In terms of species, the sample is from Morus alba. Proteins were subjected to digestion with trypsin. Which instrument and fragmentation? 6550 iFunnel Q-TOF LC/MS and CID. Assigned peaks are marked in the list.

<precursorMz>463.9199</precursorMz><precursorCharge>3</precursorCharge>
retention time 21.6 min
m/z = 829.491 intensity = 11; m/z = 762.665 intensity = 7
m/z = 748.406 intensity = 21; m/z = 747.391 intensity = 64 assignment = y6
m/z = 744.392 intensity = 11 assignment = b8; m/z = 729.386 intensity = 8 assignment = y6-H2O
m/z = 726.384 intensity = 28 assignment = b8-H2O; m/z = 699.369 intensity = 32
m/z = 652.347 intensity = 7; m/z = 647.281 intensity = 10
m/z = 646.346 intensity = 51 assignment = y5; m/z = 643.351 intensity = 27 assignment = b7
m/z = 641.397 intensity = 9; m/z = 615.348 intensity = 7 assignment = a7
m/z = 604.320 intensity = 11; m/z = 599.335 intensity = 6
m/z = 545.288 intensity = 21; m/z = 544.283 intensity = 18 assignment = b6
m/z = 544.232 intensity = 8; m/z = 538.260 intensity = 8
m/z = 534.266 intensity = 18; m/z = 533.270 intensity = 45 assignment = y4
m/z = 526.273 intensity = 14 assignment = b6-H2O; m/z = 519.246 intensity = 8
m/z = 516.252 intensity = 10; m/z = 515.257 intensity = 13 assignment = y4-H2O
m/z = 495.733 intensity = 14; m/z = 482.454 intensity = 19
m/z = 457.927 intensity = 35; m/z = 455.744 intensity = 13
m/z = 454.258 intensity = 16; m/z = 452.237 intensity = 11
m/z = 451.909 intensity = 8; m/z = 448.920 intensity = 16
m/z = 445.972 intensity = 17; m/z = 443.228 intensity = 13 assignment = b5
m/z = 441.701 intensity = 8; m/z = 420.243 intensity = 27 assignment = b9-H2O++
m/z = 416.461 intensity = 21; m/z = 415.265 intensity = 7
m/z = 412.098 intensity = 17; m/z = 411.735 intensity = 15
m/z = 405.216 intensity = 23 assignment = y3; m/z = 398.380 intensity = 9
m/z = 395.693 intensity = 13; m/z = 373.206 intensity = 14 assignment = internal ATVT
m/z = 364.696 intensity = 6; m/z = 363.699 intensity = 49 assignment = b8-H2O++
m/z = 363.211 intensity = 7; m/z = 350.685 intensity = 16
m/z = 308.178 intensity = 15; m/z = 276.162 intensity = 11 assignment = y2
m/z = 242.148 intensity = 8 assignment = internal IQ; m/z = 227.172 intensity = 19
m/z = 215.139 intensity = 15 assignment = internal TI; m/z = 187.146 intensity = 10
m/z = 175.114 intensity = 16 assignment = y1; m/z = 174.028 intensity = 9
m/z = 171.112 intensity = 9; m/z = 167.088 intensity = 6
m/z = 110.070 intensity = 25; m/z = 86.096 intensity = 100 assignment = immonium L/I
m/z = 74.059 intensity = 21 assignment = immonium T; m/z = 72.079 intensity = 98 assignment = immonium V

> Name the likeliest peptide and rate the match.
RASGATVTIQETR
ID confidence: confident

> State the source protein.
Poly(RC)-binding protein 1 (L484_024555, W9RHP7, Morus notabilis), residues 372 to 384.